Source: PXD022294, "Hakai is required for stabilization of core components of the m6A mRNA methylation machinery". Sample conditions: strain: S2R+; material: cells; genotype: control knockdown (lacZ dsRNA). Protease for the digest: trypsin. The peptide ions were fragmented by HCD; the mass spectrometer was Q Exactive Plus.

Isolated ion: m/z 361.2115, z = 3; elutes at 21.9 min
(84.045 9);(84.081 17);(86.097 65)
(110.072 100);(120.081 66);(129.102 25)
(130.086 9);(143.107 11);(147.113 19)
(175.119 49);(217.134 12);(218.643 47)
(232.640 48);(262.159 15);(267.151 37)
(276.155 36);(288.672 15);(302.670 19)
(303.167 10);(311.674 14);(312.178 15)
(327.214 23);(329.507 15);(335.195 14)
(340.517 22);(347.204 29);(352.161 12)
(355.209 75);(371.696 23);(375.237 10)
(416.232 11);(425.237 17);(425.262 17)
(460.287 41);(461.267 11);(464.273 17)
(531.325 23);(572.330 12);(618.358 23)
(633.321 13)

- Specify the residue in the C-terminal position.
  R, that is, arginine.

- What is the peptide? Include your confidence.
  RLGHSALATR
Posterior probability: 99%
Lower-ranked matches: none found

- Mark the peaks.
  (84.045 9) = ?;(84.081 17) = ?;(86.097 65) = imm L/I
(110.072 100) = imm H;(120.081 66) = ?;(129.102 25) = ?
(130.086 9) = ?;(143.107 11) = ?;(147.113 19) = ?
(175.119 49) = y1;(217.134 12) = ?;(218.643 47) = ?
(232.640 48) = b4²⁺;(262.159 15) = ?;(267.151 37) = b5-H2O²⁺
(276.155 36) = b5²⁺;(288.672 15) = ?;(302.670 19) = b6-H2O²⁺
(303.167 10) = ?;(311.674 14) = b6²⁺;(312.178 15) = ?
(327.214 23) = b3;(329.507 15) = ?;(335.195 14) = ?
(340.517 22) = ?;(347.204 29) = y3;(352.161 12) = ?
(355.209 75) = precursor-H2O³⁺;(371.696 23) = ?;(375.237 10) = ?
(416.232 11) = ?;(425.237 17) = ?;(425.262 17) = ?
(460.287 41) = y4;(461.267 11) = ?;(464.273 17) = b4
(531.325 23) = y5;(572.330 12) = ?;(618.358 23) = y6
(633.321 13) = ?

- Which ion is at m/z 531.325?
  m/z 531.325 is y5: the last 5 residues (ALATR), charge 1+.